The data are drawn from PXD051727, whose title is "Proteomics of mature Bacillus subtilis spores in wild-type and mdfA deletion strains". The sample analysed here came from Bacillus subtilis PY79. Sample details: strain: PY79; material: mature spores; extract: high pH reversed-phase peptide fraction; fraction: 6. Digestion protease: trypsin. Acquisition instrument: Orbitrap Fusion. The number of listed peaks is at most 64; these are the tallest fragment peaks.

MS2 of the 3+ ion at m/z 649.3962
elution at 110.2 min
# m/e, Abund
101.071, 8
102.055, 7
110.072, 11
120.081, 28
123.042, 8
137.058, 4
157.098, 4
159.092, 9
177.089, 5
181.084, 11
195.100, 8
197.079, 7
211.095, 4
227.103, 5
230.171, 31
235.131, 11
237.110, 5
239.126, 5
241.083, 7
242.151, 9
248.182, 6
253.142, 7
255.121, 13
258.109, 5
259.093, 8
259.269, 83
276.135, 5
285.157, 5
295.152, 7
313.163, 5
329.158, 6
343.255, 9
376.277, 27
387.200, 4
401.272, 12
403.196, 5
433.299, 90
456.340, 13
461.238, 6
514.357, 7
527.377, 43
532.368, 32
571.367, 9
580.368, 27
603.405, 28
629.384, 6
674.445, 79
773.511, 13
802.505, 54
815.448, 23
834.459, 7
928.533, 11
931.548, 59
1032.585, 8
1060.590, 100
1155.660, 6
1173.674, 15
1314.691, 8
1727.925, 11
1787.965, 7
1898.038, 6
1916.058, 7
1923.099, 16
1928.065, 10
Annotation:
- 376.28: y1 +K[TMT6plex]
- 433.30: y2 +G
- 532.37: y3 +V
- 603.41: y4 +A
- 773.51: y6 +VA
- 343.26: b1 +[TMT6plex]-L
- 456.34: b2 +I
- 527.38: b3 +A
- 674.45: b4 +F
- 802.51: b5 +Q
- 931.55: b6 +E
- 1060.59: b7 +E
- 1173.67: b8 +I
- 514.36: y3-H2O
- 1155.66: b8-H2O
- 157.10: int(VG)
- 241.08: int(EE-H2O)
- 242.15: int(VAA)
- 258.11: int(QE)
- 259.09: int(EE)
- 276.14: int(FQ)
- 101.07: imm(Q)
- 102.06: imm(E)
- 120.08: imm(F)
- 230.17: intact tag
Suggested sequence: [TMT6plex]-LIAFQEEIVAAVGK[TMT6plex] [0.99]
Elemental formula: C85[13C]8H154N18[15N]2O24
Monoisotopic mass: 1945.1654 Da
Precursor mass error: +0.7 ppm
Intensity explained: 63%
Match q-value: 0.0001
From protein: Polyribonucleotide nucleotidyltransferase (pnp, P50849)
Species: Bacillus subtilis
Observed mass: 1945.167 Da
Stretches of unproven order: V9-A10